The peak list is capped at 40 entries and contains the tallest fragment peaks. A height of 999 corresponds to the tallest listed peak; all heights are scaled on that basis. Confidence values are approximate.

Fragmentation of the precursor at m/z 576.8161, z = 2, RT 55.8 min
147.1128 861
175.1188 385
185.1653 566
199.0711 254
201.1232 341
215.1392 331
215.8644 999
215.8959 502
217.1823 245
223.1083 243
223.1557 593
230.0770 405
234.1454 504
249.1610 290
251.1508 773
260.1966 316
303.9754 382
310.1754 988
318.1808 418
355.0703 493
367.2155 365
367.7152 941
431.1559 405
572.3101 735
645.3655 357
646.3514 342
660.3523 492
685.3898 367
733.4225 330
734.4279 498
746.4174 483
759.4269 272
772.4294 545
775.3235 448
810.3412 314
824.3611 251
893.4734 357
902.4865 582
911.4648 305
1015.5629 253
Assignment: HLELPSIESK
Posterior probability: 0.98
Lower-ranked matches: none found
Modifications: none
Calculated mass: 1151.6186 Da
Intensity explained: 25%
Cleavages seen: 5 of 9
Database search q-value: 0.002
Neutral mass: 1151.618 Da
Stretches of unproven order: E3-L4, P5-E8
Fragment assignments: 147.1128 -> y1, 223.1557 -> a2, 234.1454 -> y2, 251.1508 -> b2, 660.3523 -> y6, 772.4294 -> b7-H2O, 902.4865 -> y8, 1015.5629 -> y9

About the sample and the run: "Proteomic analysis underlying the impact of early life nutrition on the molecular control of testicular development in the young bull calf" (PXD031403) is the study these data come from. Sample species: Bos taurus. Sample conditions: material: testes parenchyma. Cleaved with trypsin. Measured on Q Exactive (HCD).